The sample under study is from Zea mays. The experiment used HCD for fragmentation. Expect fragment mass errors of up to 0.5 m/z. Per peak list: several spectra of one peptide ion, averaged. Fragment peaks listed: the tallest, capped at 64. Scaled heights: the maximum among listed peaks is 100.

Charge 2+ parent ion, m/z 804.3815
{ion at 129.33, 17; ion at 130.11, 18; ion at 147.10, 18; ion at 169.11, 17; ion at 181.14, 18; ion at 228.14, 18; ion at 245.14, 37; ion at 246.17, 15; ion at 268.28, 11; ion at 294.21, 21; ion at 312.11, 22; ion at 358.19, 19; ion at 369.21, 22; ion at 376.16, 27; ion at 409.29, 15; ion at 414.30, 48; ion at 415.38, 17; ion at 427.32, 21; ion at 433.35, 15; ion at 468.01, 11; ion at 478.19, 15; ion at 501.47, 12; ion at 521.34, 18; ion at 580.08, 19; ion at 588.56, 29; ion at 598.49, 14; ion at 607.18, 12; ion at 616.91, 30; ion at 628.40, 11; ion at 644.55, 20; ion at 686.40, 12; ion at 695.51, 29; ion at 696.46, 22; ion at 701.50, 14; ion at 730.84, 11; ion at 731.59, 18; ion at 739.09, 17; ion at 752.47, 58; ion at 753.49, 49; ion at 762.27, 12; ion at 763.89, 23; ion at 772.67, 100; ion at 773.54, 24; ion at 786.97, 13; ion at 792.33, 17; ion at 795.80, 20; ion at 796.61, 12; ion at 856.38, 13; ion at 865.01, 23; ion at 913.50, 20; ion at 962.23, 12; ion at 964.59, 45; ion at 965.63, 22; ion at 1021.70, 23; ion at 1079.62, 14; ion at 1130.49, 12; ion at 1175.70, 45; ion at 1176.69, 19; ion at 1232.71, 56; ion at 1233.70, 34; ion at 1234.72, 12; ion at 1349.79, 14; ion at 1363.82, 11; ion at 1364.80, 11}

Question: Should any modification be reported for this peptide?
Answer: Yes, report oxidation on M1.

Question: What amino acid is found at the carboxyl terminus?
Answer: Lysine (K).

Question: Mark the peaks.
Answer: y1 = 147.10 | b2 = 245.14 | b3-H2O = 358.19 | b3 = 376.16 | y4 = 414.30 | y4 isotope = 415.38 | b4 = 433.35 | y5 = 501.47 | y13^2 = 588.56 | y6 = 598.49 | y14^2 = 616.91 | y7 = 695.51 | y16^2 = 730.84 | y8 = 752.47 | b9 = 856.38 | b10 = 913.50 | y10 = 964.59 | y10 isotope = 965.63 | y11 = 1021.70 | y13 = 1175.70 | y13 isotope = 1176.69 | y14 = 1232.71 | y14 isotope = 1233.70 | y15 = 1363.82 | y15 isotope = 1364.80

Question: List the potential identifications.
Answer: M(ox)PMGPGGPDGPPSPAVK - 98%

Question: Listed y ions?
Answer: y1, y4, y5, y6, y7, y8, y10, y11, y13, y14, y15 and y16.

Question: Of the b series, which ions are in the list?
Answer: b2, b3, b4, b9 and b10.